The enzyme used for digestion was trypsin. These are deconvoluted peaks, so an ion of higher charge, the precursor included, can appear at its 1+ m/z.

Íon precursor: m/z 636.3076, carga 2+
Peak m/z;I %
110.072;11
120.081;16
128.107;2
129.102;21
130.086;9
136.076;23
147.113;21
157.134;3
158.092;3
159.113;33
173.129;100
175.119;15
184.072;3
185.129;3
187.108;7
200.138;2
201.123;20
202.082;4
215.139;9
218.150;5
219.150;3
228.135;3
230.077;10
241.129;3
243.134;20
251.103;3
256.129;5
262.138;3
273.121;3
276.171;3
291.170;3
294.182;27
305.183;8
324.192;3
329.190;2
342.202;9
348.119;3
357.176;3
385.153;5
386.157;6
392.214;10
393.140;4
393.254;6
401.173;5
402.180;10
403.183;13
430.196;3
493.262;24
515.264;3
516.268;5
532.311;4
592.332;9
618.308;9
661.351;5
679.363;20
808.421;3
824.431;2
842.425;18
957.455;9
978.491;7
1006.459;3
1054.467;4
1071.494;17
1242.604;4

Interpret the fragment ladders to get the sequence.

Precursor at m/z 636.3076 and 2+, hence neutral mass 1270.601 Da.

y ions in order from the C-terminus, measured from water plus a proton (19.018):
y1 147.113: +128.095 = K
y2 218.150: +71.037 = A
y3 305.183: +87.033 = S
y4 392.214: +87.031 = S
y5 493.262: +101.048 = T
y6 592.332: +99.070 = V
y7 679.363: +87.031 = S
y8 842.425: +163.062 = Y
y9 957.455: +115.030 = D
y10 1071.494: +114.039 = N
From the final y ion to the whole peptide (MH+): 200.11 = a mass that would fit L/I + S, or T + V

Reading from the N-terminal end, the b series starts at a proton (1.007):
b2 201.123: +200.116 = a mass that would fit L/I + S, or T + V
b4 430.196: +229.073 = a mass that would fit D + N
b? 1054.467: +624.271 = a gap of unknown composition
Last b ion to MH+ minus water: 199.13 = a mass that would fit A + K

Putting the steps together: [gap 200.116]NDYSVTSSAK. This is not a full sequence.

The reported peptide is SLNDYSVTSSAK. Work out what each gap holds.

200.116 Da is SL, whose residues add up to 200.116.
Whole peptide: calculated 1270.604 Da, measured 1270.601.

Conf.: 0.99
Identified fragments: 129.10 [y1-H2O] | 130.09 [y1-NH3] | 136.08 [imm. Y] | 147.11 [y1] | 159.11 [internal-SV-CO] | 173.13 [a2] | 187.11 [internal-SV] | 200.14 [y2-H2O] | 201.12 [b2] | 202.08 [internal-ND-CO] | 218.15 [y2] | 228.14 [internal-LN] | 230.08 [internal-ND] | 251.10 [internal-YS] | 305.18 [y3] | 392.21 [y4] | 393.14 [internal-NDY] | 430.20 [b4] | 493.26 [y5] | 592.33 [y6] | 661.35 [y7-H2O] | 679.36 [y7] | 842.43 [y8] | 957.46 [y9] | 1054.47 [b10] | 1071.49 [y10]